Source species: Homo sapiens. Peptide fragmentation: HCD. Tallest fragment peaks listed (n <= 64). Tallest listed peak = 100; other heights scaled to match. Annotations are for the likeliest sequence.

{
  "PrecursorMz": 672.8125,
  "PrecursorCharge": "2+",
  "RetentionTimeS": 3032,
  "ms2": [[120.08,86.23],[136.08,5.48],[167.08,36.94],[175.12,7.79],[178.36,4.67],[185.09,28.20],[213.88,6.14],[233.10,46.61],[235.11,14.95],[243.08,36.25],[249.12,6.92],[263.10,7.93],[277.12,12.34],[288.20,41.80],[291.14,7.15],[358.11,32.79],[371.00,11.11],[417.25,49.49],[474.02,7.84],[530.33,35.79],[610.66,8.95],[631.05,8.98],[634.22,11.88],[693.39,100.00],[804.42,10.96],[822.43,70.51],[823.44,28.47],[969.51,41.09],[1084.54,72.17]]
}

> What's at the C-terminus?
Residue: arginine (R).

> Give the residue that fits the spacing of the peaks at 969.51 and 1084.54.
The observed gap, 115.03, agrees with the residue mass of aspartate (D), 115.03.

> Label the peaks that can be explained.
y1 +R (175.12), y2 +I (288.20), y3 +E (417.25), y4 +L (530.33), y5 +Y (693.39), y6 +E (822.43), y7 +F (969.51), y8 +D (1084.54), y6-H2O (804.42), b2-H2O (243.08), b3-H2O (358.11), b5-H2O (634.22), a2 (233.10), internal DF-CO (235.11), internal FE-CO (249.12), internal DF (263.10), internal FE (277.12), imm(F) (120.08), imm(Y) (136.08)

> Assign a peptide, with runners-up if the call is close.
EMDFEYLEIR (confident, 99%)

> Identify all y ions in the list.
y1, y2, y3, y4, y5, y6, y7 and y8.